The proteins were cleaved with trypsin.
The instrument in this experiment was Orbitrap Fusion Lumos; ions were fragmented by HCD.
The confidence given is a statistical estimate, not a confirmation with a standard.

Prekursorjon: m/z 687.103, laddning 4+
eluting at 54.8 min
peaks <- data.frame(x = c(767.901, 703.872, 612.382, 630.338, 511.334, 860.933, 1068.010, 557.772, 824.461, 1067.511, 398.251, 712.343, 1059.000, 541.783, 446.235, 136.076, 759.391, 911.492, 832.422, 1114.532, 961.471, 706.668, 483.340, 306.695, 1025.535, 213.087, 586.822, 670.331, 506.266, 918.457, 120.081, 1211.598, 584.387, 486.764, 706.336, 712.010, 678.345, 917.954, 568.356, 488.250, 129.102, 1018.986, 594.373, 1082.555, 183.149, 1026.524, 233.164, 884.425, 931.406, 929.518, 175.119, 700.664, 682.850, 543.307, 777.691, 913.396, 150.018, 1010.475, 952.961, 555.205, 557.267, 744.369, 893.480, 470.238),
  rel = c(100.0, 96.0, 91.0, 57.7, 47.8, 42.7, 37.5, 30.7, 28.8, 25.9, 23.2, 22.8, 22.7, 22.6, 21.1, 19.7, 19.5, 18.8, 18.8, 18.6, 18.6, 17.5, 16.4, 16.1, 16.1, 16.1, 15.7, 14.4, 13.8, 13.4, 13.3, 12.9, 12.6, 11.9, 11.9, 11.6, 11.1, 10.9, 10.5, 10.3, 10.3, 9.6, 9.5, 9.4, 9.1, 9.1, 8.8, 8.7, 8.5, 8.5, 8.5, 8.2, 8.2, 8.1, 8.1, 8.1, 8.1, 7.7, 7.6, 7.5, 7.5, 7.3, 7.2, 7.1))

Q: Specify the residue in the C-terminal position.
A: R, arginine.

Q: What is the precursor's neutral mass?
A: 2744.383 Da, from (m/z − 1.00728) × 4.

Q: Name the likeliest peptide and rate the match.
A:
1. RLQITPDSNGEQFSSLIQREPSSR: high

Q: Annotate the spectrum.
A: 767.901 (y13++); 703.872 (y12++); 612.382 (b5); 630.338 (y11++); 511.334 (b4); 860.933 (y15++); 1068.010 (y19++ 13C); 824.461 (b7); 1067.511 (y19++); 398.251 (b3); 712.343 (y19+++ 13C); 1059.000 (y19-NH3++); 541.783 (b10++); 446.235 (y4); 759.391 (y13-NH3++); 911.492 (b8); 832.422 (y14++); 961.471 (y17++); 483.340 (a4); 306.695 (b5++); 1025.535 (b9); 213.087 (PD internal); 586.822 (y10++); 670.331 (b12++); 918.457 (y16++ 13C); 120.081 (imm. F); 1211.598 (b11); 584.387 (a5); 486.764 (y8++); 712.010 (y19+++); 917.954 (y16++); 1018.986 (y18++); 594.373 (b5-H2O); 1082.555 (b10); 175.119 (y1); 682.850 (precursor-NH3++++); 543.307 (y9++); 1010.475 (y18-NH3++); 952.961 (y17-NH3++); 557.267 (y5-H2O); 893.480 (b8-H2O); 470.238 (REPS internal)